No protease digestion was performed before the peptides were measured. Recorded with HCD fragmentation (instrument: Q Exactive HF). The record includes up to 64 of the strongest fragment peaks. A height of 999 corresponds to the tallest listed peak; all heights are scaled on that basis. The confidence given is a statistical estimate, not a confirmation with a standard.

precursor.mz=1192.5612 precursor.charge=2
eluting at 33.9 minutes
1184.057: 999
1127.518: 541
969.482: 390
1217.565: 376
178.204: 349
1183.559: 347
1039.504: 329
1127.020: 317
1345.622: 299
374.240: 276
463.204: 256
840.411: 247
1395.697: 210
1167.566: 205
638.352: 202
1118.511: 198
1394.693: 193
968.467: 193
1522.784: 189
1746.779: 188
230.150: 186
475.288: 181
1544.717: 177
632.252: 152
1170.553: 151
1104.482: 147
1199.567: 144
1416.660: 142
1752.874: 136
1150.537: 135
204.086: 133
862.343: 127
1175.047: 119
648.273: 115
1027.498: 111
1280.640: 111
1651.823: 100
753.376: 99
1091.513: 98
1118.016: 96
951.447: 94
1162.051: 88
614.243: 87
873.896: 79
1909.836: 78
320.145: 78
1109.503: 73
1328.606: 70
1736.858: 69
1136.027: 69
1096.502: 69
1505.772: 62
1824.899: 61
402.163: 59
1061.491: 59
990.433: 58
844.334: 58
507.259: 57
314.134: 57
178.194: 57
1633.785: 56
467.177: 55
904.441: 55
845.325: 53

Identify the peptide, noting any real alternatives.
#1 TTEDNATEKNIQAQSDYTKNL | 99%

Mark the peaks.
internal TK at 230.150, b3-H2O at 314.134, y3 at 374.240, internal DNAT at 402.163, internal SDYT at 467.177, y4 at 475.288, internal YTKN at 507.259, b6-H2O at 614.243, b6 at 632.252, y5 at 638.352, y6 at 753.376, y7 at 840.411, b8-H2O at 844.334, b8 at 862.343, b16^2 at 873.896, y8-NH3 at 951.447, y8 at 968.467, y17^2 at 969.482, b9 at 990.433, y9 at 1039.504, b19-NH3^2 at 1061.491, y19^2 at 1091.513, b10 at 1104.482, b20-H2O^2 at 1118.016, b20-NH3^2 at 1118.511, b20^2 at 1127.020, b20^2 M+1 at 1127.518, y10-NH3 at 1150.537, y10 at 1167.566, precursor-H2O^2 at 1183.559, precursor-NH3^2 at 1184.057, b11 at 1217.565, y11 at 1280.640, b12-NH3 at 1328.606, b12 at 1345.622, y12 at 1394.693, y12 M+1 at 1395.697, b13 at 1416.660, y13-NH3 at 1505.772, y13 at 1522.784, b14 at 1544.717, y14 at 1651.823, b16 at 1746.779, y15 at 1752.874, b17 at 1909.836

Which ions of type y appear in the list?
y3, y4, y5, y6, y7, y8, y9, y10, y11, y12, y13, y14, y15, y17 and y19.